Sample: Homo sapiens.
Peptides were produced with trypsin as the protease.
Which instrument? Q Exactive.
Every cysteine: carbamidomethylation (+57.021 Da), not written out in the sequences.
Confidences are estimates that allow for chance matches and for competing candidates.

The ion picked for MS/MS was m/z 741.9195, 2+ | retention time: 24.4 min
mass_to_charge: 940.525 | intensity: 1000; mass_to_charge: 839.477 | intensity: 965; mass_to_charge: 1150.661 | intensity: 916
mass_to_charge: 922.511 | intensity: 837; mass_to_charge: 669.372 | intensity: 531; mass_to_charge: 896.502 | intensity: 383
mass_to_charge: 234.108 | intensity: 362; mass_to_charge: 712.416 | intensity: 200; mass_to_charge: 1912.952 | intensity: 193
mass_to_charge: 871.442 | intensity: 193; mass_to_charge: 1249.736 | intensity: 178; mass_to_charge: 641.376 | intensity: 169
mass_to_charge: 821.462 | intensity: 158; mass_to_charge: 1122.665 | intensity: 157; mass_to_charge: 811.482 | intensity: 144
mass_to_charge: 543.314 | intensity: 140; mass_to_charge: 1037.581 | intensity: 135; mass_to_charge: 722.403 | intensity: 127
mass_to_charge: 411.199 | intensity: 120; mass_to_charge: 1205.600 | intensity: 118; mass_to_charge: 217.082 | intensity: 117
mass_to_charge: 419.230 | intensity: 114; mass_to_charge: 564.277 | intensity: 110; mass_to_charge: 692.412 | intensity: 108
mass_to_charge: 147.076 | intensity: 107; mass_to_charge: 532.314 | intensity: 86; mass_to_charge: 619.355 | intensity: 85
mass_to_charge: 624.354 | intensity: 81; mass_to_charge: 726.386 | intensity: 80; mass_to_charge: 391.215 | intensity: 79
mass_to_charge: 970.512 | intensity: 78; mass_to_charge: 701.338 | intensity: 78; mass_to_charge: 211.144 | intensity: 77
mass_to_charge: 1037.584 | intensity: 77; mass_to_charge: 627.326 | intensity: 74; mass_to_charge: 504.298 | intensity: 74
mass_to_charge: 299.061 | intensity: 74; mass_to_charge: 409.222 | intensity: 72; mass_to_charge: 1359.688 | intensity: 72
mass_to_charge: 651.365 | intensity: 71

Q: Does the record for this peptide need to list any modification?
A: None to report.

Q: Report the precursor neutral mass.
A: Evaluating 2 × (m/z − 1.00728) gives 1481.824 Da.

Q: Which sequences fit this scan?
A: FTAVIHAVTPLVSQ
Estimated probability: 0.99

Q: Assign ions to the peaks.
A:
- b9, 940.525
- b8, 839.477
- b11, 1150.661
- b9-H2O, 922.511
- b6, 669.372
- y2, 234.108
- b12, 1249.736
- a6, 641.376
- b8-H2O, 821.462
- a11, 1122.665
- a8, 811.482
- y5, 543.314
- b10, 1037.581
- b7-H2O, 722.403
- y2-NH3, 217.082
- b4, 419.230
- y1, 147.076
- b5, 532.314
- internal-PL, 211.144
- internal-HAVT, 409.222
- b6-H2O, 651.365

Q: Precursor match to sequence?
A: Calculated m/z: 741.9194; error: +0.2 ppm.

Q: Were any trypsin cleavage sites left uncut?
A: None present.

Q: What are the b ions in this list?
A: b4, b5, b6, b8, b9, b10, b11 and b12.

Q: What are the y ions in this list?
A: y1, y2 and y5.